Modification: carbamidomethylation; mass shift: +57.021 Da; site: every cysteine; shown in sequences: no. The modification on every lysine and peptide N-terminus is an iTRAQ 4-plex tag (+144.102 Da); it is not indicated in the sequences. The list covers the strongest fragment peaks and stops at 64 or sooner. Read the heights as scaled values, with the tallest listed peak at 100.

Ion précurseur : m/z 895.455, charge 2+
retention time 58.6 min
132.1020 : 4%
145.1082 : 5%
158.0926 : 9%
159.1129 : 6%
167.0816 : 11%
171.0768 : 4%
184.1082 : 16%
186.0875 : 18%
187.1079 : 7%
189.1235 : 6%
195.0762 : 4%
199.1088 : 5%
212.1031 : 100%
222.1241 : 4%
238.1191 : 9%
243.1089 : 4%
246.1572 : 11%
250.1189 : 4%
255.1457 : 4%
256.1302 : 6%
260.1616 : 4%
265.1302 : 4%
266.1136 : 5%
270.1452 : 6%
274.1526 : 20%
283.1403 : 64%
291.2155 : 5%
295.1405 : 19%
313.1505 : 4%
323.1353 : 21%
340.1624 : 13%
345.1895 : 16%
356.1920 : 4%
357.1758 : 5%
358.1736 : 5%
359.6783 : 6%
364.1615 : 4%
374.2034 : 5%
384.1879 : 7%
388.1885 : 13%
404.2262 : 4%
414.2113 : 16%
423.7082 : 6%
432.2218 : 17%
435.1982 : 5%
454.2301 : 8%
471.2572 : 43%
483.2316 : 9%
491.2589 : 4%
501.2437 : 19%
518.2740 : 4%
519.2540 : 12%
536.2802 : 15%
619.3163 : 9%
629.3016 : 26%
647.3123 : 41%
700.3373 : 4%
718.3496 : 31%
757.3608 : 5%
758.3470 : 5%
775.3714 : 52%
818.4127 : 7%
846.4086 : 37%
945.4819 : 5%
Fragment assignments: 132.1020 = y1, 145.1082 = cleaved tag, 158.0926 = int NA-CO, 159.1129 = int VS-CO, 184.1082 = int PN-CO, 186.0875 = int NA, 187.1079 = int VS, 189.1235 = y2, 199.1088 = int TP, 212.1031 = int PN, 243.1089 = int NAG, 246.1572 = a1, 260.1616 = y3, 274.1526 = b1, 283.1403 = int PNA, 295.1405 = int TPN-H2O, 313.1505 = int TPN, 340.1624 = int PNAG, 345.1895 = b2, 356.1920 = y4-H2O, 357.1758 = y4-NH3, 374.2034 = y4, 384.1879 = int TPNA, 404.2262 = a3, 414.2113 = b3-H2O, 432.2218 = b3, 454.2301 = y5-NH3, 471.2572 = y5, 491.2589 = a4, 501.2437 = b4-H2O, 519.2540 = b4, 619.3163 = a5, 629.3016 = b5-H2O, 647.3123 = b5, 700.3373 = b6-H2O, 718.3496 = b6, 757.3608 = b7-H2O, 758.3470 = b7-NH3, 775.3714 = b7, 818.4127 = a8, 846.4086 = b8, 945.4819 = b9
Putative peptide: EASSQAGAVSVSTPNAGL
How sure: 99%
Molecular formula: C71[13C]3H124N21[15N]O29
Calculated mass: 1788.8976 Da
Share of listed intensity explained: 82%
Backbone bonds with an ion: 14 of 17
Species: Homo sapiens
Precursor neutral mass: 1788.895 Da
Order taken from the database: S10-T13

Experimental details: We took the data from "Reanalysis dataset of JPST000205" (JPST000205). The sample comes from Homo sapiens. Quantitative proteomics comparing a metastatic clone of the colorectal cancer cell line HCT116 with its non-metastatic parent clone. Samples were iTRAQ 4-plex labelled (metastatic: 116/117. The sample: strain: HCT116; material: cells; health: colorectal cancer; itraq mix: metastatic clone (116, 117) vs non-metastatic parent clone (114, 115). The peptides come from proteins digested with trypsin. Run on LTQ Orbitrap Velos.